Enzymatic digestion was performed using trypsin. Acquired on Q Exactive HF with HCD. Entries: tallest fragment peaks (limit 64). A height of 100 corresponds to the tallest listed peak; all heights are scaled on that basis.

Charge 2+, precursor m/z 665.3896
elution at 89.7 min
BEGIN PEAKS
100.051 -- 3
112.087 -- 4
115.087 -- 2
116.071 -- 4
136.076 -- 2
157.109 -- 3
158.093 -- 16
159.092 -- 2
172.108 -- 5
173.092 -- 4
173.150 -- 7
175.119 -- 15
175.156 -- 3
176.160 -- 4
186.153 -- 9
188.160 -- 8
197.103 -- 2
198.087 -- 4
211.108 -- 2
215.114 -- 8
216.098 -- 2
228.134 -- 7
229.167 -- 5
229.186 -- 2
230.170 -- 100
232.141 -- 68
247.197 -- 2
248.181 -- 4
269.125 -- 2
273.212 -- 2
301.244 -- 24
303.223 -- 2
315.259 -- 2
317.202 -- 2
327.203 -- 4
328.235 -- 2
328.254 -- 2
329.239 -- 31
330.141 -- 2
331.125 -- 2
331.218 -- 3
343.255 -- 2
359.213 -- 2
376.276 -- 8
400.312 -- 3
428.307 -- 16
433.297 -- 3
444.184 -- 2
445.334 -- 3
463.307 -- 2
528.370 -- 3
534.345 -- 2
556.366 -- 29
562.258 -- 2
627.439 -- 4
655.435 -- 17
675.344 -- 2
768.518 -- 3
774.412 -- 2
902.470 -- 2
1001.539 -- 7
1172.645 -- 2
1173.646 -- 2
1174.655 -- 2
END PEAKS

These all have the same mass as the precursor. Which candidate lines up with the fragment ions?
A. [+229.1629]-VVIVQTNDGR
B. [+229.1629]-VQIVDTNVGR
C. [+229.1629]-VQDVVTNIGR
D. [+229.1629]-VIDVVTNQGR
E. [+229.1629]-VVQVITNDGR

Answer E: [+229.1629]-VVQVITNDGR.

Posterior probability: 0.99
Ions assigned: 175.119 (y1), 232.141 (y2), 562.258 (y5), 675.344 (y6), 774.412 (y7), 902.470 (y8), 1001.539 (y9), 329.239 (b1), 428.307 (b2), 556.366 (b3), 655.435 (b4), 768.518 (b5), 157.109 (y1-H2O), 158.093 (y1-NH3), 215.114 (y2-NH3), 330.141 (y3-NH3), 444.184 (y4-NH3), 301.244 (a1), 400.312 (a2), 528.370 (a3), 627.439 (a4), 198.087 (internal TN-H2O), 216.098 (internal TN), 228.134 (internal VQ), 327.203 (internal VQV), 331.125 (internal TND), 112.087 (Imm-R-NH3), 230.170 (cleaved tag)